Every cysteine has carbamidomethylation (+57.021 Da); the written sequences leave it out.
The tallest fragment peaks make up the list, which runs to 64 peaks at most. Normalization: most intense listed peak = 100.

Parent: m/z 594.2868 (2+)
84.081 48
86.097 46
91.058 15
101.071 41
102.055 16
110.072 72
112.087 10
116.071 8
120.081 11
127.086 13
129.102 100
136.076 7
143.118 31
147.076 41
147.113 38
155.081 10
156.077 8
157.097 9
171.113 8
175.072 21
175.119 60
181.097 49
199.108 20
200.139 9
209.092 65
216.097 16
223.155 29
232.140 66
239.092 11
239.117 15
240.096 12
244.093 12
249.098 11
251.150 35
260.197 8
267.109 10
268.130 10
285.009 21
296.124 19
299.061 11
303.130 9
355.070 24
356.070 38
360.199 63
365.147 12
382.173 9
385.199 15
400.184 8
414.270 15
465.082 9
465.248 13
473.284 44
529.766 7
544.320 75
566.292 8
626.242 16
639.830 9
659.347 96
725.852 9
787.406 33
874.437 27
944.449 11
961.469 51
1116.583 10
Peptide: EPSSQDALQGR [high]
Calculated monoisotopic mass: 1186.5578 Da
Precursor mass error: +1.0 ppm
Explained intensity: 54%
Bond coverage: 10 of 10
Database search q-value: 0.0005
Order taken from the database: none
Peak annotations: 86.097 immonium L/I | 101.071 immonium Q | 102.055 a(1) | 112.087 immonium R-NH3 | 147.076 SS-CO internal | 175.072 SS internal | 175.119 y(1) | 199.108 a(2) | 209.092 b(2)-H2O | 216.097 SQ internal | 232.140 y(2) | 244.093 QD internal | 296.124 b(3)-H2O | 303.130 SSQ internal | 360.199 y(3) | 385.199 y(7)-H2O++ | 400.184 PSSQ internal | 473.284 y(4) | 529.766 y(10)++ | 544.320 y(5) | 626.242 b(6)-H2O | 659.347 y(6) | 787.406 y(7) | 874.437 y(8) | 944.449 y(9)-NH3 | 961.469 y(9)

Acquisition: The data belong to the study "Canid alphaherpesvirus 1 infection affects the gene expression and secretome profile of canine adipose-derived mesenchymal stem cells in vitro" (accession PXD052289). Sampled organism(s): Canis lupus familiaris. The sample: material: secretome (conditioned medium) of adipose-derived mesenchymal stem cells; medium: DMEM low glucose. Protein digestion was performed with trypsin. Data acquired on Q Exactive Plus.